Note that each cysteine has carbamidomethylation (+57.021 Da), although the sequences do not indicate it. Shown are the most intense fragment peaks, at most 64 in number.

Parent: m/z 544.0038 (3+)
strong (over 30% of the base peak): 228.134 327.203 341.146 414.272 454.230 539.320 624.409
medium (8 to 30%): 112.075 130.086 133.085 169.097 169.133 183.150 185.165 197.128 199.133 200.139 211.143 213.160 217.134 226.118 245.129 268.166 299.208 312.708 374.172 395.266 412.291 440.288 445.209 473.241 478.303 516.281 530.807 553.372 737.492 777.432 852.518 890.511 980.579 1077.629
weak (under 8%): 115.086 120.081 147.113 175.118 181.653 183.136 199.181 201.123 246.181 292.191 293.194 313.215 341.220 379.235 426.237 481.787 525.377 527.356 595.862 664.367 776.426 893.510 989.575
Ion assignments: 624.409 is y6, 414.272 is y4, 539.320 is y10++, 341.146 is int. PQD, 454.230 is int. LPQD, 327.203 is b4, 228.134 is b3, 440.288 is b5, 852.518 is y8, 1077.629 is y10, 226.118 is int. PQ, 268.166 is int. PAV, 312.708 is y6++, 553.372 is b6, 185.165 is int. IV-CO, 213.160 is int. IV, 200.139 is a3, 412.291 is a5, 169.097 is int. PA, 737.492 is y7, 299.208 is y3-H2O, 130.086 is y1-NH3, 211.143 is int. LP, 183.150 is int. LP-CO, 980.579 is y9, 530.807 is y10-NH3++, 478.303 is int. PIPAV, 595.862 is y11++, 525.377 is a6, 246.181 is y2, 379.235 is int. PIPA, 893.510 is b9, 147.113 is y1, 989.575 is b10-NH3, 664.367 is int. PQDLPI, 527.356 is y5, 481.787 is y9-H2O++
Top hit: GGIVILPQDLPIPAVK
Confidence: 0.99
Not ruled out: none
Molecular formula: C77H132N18O20
Calculated mass: 1628.9865 Da
Precursor error: +1.9 ppm
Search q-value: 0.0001
Organism: Mycobacterium tuberculosis
Precursor neutral mass: 1628.990 Da
Residues the ladder does not order: G1-I3, P13-A14

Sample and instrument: Origin (species): Mycobacterium tuberculosis H37Rv. Digestion: trypsin. The instrument was Orbitrap Eclipse.